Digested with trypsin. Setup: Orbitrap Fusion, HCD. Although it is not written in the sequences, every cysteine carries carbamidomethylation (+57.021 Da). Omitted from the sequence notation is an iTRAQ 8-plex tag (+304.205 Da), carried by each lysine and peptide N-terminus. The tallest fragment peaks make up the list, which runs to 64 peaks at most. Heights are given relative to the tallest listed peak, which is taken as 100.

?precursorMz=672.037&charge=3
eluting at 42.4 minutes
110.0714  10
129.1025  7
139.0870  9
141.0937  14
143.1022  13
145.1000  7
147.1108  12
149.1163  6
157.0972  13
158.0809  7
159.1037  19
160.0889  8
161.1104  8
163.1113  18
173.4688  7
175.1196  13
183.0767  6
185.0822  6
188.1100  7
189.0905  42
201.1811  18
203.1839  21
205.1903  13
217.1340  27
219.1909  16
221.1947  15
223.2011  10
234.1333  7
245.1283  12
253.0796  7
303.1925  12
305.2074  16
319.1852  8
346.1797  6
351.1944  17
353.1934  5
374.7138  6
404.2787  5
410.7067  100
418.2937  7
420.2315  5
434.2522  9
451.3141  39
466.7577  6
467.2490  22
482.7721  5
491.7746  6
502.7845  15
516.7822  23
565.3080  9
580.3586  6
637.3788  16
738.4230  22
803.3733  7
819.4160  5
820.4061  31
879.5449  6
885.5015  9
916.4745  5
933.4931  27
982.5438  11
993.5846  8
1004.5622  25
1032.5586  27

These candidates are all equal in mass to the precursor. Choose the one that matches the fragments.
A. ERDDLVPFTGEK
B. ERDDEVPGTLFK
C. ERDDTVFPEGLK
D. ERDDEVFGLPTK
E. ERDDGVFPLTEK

(A)
Matched b and y ion counts: 16 for A, 5 for B, 5 for C, 5 for D and 6 for E.

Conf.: confident, 99%
Explained peaks: 451.31 = y1; 580.36 = y2; 637.38 = y3; 738.42 = y4; 885.50 = y5; 982.54 = y6; 491.77 = y6 2+; 434.25 = b1; 353.19 = b3 2+; 820.41 = b4; 410.71 = b4 2+; 933.49 = b5; 467.25 = b5 2+; 1032.56 = b6; 516.78 = b6 2+; 565.31 = b7 2+; 482.77 = y6-H2O 2+; 803.37 = b4-NH3; 1004.56 = a6; 217.13 = internal PF-CO; 245.13 = internal PF